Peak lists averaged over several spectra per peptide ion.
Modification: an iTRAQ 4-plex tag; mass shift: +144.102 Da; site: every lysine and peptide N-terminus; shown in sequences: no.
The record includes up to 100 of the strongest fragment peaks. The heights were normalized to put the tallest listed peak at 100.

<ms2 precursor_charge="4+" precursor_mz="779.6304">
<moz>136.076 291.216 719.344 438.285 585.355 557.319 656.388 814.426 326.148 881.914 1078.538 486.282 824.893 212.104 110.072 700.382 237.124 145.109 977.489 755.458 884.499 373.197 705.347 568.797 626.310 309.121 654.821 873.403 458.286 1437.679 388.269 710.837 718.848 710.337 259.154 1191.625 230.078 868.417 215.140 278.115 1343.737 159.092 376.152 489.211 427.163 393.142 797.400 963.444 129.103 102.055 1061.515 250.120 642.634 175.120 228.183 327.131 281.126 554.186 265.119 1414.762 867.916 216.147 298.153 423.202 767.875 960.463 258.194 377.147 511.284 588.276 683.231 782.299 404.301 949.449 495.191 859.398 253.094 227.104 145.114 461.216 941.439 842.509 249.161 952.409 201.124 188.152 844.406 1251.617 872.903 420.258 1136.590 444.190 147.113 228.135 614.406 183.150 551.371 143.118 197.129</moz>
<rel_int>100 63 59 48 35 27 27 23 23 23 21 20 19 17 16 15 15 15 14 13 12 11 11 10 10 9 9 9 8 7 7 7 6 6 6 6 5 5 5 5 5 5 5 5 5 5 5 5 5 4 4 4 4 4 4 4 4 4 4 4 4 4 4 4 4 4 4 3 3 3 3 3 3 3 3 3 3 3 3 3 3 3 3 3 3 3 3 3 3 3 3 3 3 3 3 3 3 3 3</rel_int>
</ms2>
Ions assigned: 291.216 y1 +K; 438.285 y2 +F; 585.355 y3 +F; 700.382 y4 +D; 814.426 y5 +N; 977.489 y6 +Y; 1078.538 y7 +T; 1191.625 y8 +L; 259.154 b1 +N; 373.197 b2 +N; 486.282 b3 +I; 557.319 b4 +A; 656.388 b5 +V; 755.458 b6 +V; 884.499 b7 +E; 511.284 b8++ +H; 1136.590 b9 +D; 568.797 b9++; 718.848 b12++ +NGE; 797.400 y5-NH3; 960.463 y6-NH3; 1061.515 y7-NH3; 710.337 b12-NH3++; 872.903 b15-NH3++; 458.286 a3; 197.129 int LT-H2O; 212.104 int PN; 215.140 int LT; 227.104 int EP; 228.135 int NI; 230.078 int DN; 237.124 int TY-CO; 250.120 int NY-CO; 253.094 int HD; 265.119 int TY; 278.115 int NY; 326.148 int PNN; 377.147 int NDF; 393.142 int YND; 489.211 int PNNY; 102.055 imm. E; 110.072 imm. H; 136.076 imm. Y; 145.109 tag ion; 710.837 b12-NH3++ isotope
Potential peptides:
* NNIAVVEHDNGEPNNYLTYNDFFK, probability 99%
Modified residues: only the fixed ones
Monoisotopic mass: 3114.4927 Da
Explained intensity: 67%
Bond coverage: 18 of 23
Residues the ladder does not order: N10-E12, P13-Y16

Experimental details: The sample was taken from Plasmodium falciparum. Fragment ions were generated by HCD.